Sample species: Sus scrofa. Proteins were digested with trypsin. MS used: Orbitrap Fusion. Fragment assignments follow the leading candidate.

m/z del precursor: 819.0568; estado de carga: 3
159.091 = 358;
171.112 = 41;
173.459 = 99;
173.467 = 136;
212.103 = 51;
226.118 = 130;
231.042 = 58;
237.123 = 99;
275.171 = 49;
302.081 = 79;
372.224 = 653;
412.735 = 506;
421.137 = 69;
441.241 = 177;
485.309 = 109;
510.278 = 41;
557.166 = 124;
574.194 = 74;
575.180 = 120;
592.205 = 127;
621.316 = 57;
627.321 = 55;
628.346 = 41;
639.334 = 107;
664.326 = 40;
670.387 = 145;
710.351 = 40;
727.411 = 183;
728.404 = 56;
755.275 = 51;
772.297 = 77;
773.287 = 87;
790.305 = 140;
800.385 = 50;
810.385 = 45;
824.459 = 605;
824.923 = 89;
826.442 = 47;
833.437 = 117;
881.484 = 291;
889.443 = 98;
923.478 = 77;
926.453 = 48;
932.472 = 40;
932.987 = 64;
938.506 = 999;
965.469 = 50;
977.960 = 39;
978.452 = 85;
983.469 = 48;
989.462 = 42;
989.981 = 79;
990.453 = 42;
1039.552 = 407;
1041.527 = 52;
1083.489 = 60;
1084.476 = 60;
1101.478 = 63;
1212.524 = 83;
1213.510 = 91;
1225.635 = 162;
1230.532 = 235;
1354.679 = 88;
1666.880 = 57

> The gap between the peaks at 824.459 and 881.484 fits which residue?
The spacing comes out at 57.025. That corresponds to glycine (G), residue mass 57.021.

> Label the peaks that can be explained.
y2 (275.171) | y3 (372.224) | y4 (485.309) | y6 (670.387) | y7 (727.411) | y8 (824.459) | y8++ (412.735) | y9 (881.484) | y9++ (441.241) | y10 (938.506) | y11 (1039.552) | y12 (1225.635) | y13 (1354.679) | y16++ (833.437) | b4 (421.137) | b6 (592.205) | b8 (790.305) | b11 (1101.478) | b12 (1230.532) | y16-NH3++ (824.923) | y18-H2O++ (923.478) | b2-H2O (231.042) | b3-H2O (302.081) | b6-H2O (574.194) | b6-NH3 (575.180) | b8-H2O (772.297) | b11-H2O (1083.489) | b12-H2O (1212.524) | b12-NH3 (1213.510) | internal NP (212.103) | internal PQ (226.118) | internal PTPTLE (639.334) | immonium W (159.091)

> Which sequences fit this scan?
C[Carboxymethyl]SATGNPTPTLEWTGGPGGQLPQK
Confidence: almost certain, 99%
Not ruled out: nothing close

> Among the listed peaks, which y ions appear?
y2, y3, y4, y6, y7, y8, y9, y10, y11, y12, y13 and y16.